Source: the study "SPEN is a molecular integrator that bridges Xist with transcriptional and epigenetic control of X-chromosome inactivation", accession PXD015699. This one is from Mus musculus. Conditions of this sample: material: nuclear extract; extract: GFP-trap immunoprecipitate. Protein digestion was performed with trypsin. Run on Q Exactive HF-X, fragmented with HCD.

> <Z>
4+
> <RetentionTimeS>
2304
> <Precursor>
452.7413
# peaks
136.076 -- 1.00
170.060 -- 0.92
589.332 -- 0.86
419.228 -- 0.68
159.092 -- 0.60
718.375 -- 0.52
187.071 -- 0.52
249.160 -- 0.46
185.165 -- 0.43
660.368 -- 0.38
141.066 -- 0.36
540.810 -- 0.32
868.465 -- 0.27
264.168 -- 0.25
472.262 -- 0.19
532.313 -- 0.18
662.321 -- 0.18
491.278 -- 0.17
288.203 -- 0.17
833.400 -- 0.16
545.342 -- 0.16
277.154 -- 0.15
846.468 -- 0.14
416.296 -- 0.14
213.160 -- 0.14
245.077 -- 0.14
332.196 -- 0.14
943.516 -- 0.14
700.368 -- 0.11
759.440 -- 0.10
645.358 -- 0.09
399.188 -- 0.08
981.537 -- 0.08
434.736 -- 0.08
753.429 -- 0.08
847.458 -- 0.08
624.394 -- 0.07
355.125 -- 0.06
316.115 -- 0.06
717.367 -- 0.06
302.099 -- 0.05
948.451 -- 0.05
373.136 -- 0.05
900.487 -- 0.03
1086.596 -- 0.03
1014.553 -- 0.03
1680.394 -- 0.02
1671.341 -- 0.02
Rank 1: WQATVHAAPSVDEKIR (confident)
Calculated mass: 1806.9377 Da
Error: -0.9 ppm
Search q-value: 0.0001
Species: Mus musculus
Stretches of unproven order: W1-A7, I15-R16
Peak assignments: 288.203: y2, 416.296: y3, 545.342: y4, 660.368: y5, 759.440: y6, 846.468: y7, 943.516: y8, 472.262: y8++, 1014.553: y9, 264.168: y4-H2O++, 399.188: internal-PSVD, 159.092: W immonium